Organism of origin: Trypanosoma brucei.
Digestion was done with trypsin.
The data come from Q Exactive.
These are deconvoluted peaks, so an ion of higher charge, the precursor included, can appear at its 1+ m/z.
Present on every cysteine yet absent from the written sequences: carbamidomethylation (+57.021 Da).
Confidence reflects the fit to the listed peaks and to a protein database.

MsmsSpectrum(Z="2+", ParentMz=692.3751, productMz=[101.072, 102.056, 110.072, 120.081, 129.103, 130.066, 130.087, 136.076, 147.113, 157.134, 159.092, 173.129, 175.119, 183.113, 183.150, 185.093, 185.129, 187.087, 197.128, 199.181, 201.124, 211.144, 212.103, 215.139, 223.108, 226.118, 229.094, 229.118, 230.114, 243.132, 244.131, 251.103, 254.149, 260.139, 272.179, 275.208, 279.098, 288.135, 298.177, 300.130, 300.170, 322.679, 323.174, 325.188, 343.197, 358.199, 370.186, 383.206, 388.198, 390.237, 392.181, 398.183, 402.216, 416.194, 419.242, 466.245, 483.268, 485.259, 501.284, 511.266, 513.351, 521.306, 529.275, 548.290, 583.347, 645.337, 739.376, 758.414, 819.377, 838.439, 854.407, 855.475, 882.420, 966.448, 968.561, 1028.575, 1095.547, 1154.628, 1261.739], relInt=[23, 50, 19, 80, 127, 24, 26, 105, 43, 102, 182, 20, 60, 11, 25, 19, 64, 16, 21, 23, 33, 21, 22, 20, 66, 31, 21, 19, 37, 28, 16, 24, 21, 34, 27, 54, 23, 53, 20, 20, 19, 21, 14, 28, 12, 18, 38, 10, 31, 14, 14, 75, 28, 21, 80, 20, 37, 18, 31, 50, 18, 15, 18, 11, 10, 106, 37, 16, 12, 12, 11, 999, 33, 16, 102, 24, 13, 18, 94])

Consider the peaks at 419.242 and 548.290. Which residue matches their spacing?
The gap amounts to 129.048; the matching residue is glutamate (E) at residue mass 129.043.

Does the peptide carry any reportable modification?
No, nothing to report.

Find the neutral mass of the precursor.
It comes to 1382.736 Da, via (m/z − 1.00728) × 2.

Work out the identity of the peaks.
855.475 -> y7 | 159.092 -> Imm-W | 645.337 -> y5 | 968.561 -> y8 | 120.081 -> Imm-F | 419.242 -> y3 | 398.183 -> b4-H2O | 175.119 -> y1 | 288.135 -> int TW | 102.056 -> Imm-E | 511.266 -> b5-H2O | 230.114 -> b3 | 260.139 -> int TW-CO | 501.284 -> a5 | 388.198 -> a4 | 402.216 -> y3-NH3 | 183.150 -> int LP-CO | 101.072 -> a2 | 212.103 -> b3-H2O | 416.194 -> b4 | 211.144 -> int LP | 300.170 -> int WL | 529.275 -> b5 | 1154.628 -> y9 | 758.414 -> y6 | 838.439 -> y7-NH3 | 548.290 -> y4

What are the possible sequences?
- GATWLPLPEPFR (almost certain)

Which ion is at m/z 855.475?
Assignment for m/z 855.475: y7, i.e. the last 7 residues (PLPEPFR), charge 1+.

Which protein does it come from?
Uncharacterized protein (Tb10.70.6350, Q38C85), residues 412 to 423.